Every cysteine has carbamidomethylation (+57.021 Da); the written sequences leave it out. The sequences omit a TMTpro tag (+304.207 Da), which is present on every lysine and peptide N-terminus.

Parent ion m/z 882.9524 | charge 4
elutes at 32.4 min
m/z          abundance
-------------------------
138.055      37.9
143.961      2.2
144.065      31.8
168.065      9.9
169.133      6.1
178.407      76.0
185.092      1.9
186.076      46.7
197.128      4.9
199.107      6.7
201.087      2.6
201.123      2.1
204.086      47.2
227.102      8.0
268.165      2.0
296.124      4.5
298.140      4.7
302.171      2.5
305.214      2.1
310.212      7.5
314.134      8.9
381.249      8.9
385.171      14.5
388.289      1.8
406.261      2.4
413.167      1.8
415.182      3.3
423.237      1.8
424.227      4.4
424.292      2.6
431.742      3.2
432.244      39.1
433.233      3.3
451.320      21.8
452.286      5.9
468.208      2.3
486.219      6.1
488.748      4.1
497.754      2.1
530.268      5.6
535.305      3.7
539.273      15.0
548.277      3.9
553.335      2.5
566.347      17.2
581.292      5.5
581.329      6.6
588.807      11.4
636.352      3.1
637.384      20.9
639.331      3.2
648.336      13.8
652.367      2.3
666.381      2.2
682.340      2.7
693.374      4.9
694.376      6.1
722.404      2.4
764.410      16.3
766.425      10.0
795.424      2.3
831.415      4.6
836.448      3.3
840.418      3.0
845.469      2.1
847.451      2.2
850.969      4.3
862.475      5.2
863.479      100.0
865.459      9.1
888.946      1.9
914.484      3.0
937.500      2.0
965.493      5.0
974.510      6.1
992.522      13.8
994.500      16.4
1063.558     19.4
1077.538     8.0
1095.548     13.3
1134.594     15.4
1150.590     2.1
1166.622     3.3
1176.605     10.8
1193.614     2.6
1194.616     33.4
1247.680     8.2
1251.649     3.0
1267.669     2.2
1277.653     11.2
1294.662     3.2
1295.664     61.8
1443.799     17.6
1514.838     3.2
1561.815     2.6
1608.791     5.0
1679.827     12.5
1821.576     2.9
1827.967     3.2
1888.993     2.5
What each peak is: y1 +K = 451.320, y2 +D = 566.347, y3 +A = 637.384, y4 +E = 766.425, y5 +P = 863.479, y5(2+) = 432.244, y6 +E = 992.522, y7 +A = 1063.558, y8 +A = 1134.594, y9 +L = 1247.680, y11 +PV = 1443.799, y11(2+) = 722.404, y12 +A = 1514.838, y15 +PSE = 1827.967, y15(2+) = 914.484, y23(2+) = 1294.662, b1 +T = 406.261, b2 +E = 535.305, b3 +T = 636.352, b4 +G = 693.374, b5 +A = 764.410, b6 +T = 865.459, b7 +E = 994.500, b8 +T = 1095.548, b9 +V = 1194.616, b10 +T = 1295.664, b13 +PSE = 1608.791, b14 +A = 1679.827, y5-H2O = 845.469, y5-H2O(2+) = 423.237, y6-H2O = 974.510, b6-H2O = 847.451, b8-H2O = 1077.538, b9-H2O = 1176.605, b10-H2O = 1277.653, a9 = 1166.622, a10 = 1267.669, HexNAc fragment oxonium = 138.055, HexNAc fragment oxonium = 144.065, HexNAc-2H2O oxonium = 168.065, HexNAc-H2O oxonium = 186.076, HexNAc oxonium = 204.086, Y0(2+) = 1561.815, int. PV-CO = 169.133, int. PS = 185.092, int. PV = 197.128, int. TP = 199.107, int. EA = 201.087, int. TV = 201.123, int. EP = 227.102, int. APV = 268.165, int. PSE-H2O = 296.124, int. EAP = 298.140, int. TVT = 302.171, int. PVL = 310.212, int. PSE = 314.134, int. APVL = 381.249, int. PSEA = 385.171, int. PEAD = 413.167, int. TPSE = 415.182, int. PVLAA = 452.286, int. PSEAPV = 581.292, int. PVLAAE = 581.329, cleaved tag = 305.214
Putative peptide: TETGATETVTPSEAPVLAAEPEADK plus O-linked sugar of composition HexNAc2 (+406.159 Da), site not determined
Est. probability: 90%
Precursor neutral mass: 3527.780 Da

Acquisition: The biological source of the sample is Homo sapiens. The digesting enzyme was trypsin. The spectra come from Orbitrap Fusion Lumos, and fragmentation was by HCD.